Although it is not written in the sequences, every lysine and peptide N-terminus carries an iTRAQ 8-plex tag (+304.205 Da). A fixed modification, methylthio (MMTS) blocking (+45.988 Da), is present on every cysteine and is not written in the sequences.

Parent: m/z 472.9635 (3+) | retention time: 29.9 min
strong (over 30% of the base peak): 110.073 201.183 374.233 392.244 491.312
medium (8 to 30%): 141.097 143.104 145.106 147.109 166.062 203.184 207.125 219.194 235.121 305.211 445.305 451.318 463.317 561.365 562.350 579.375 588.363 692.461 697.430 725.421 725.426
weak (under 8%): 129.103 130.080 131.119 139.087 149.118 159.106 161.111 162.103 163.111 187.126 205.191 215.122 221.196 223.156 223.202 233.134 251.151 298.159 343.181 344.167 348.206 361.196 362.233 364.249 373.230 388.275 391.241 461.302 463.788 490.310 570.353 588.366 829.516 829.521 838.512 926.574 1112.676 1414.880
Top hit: SVPHLQK
Certainty: almost certain
Theoretical neutral mass: 1415.8710 Da; Matched intensity: 59%; Cleavages seen: 6 of 6; Observed mass: 1415.869 Da; Residues whose order the peaks leave open: none
Peaks accounted for: 451.318 y1; 579.375 y2; 692.461 y3; 829.521 y4; 926.574 y5; 463.788 y5²⁺; 392.244 b1; 491.312 b2; 588.366 b3; 725.426 b4; 838.512 b5; 561.365 y2-H2O; 562.350 y2-NH3; 570.353 b3-H2O; 364.249 a1; 463.317 a2; 697.430 a4; 207.125 int. PH-CO; 223.156 int. HL-CO; 235.121 int. PH; 251.151 int. HL; 348.206 int. PHL; 110.073 H immonium; 305.211 whole tag

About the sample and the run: Sample species: Homo sapiens. Recorded for this sample: strain: Calu-3; material: cells. The proteins underwent trypsin digestion. The peptides were measured on TripleTOF 5600.